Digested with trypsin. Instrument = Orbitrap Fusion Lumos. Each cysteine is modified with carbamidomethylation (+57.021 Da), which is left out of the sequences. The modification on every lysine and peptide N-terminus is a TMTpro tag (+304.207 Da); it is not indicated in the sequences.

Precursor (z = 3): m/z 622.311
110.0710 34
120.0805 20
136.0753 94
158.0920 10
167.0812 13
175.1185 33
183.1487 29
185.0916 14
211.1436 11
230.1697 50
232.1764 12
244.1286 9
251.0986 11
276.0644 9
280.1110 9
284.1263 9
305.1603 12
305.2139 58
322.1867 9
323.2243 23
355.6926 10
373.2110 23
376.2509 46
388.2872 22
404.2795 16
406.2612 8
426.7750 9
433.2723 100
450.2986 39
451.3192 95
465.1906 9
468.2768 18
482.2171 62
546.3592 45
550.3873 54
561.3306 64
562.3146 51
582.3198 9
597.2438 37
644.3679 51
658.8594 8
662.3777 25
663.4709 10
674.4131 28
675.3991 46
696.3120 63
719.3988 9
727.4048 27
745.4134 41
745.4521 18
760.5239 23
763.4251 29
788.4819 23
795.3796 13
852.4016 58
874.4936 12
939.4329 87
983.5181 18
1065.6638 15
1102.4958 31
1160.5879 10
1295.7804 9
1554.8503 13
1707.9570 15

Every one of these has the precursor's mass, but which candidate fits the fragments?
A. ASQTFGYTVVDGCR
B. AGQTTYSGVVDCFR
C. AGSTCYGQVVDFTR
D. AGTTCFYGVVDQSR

Best fit: B
Ion matches (b and y): 3 for A, 14 for B, 3 for C and 3 for D.

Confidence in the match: very high
Fragment ions: 433.2723 b2, 136.0753 immonium Y, 939.4329 y8, 561.3306 b3, 696.3120 y5, 482.2171 y3, 852.4016 y7, 305.2139 tag ion, 644.3679 b4-H2O, 376.2509 b1, 745.4134 b5-H2O, 597.2438 y4, 175.1185 y1, 1102.4958 y9, 763.4251 b5, 662.3777 b4, 120.0805 immonium F, 795.3796 y6, 305.1603 y2-NH3, 158.0920 y1-NH3, 276.0644 internal DC, 322.1867 y2, 244.1286 internal SGV, 465.1906 y3-NH3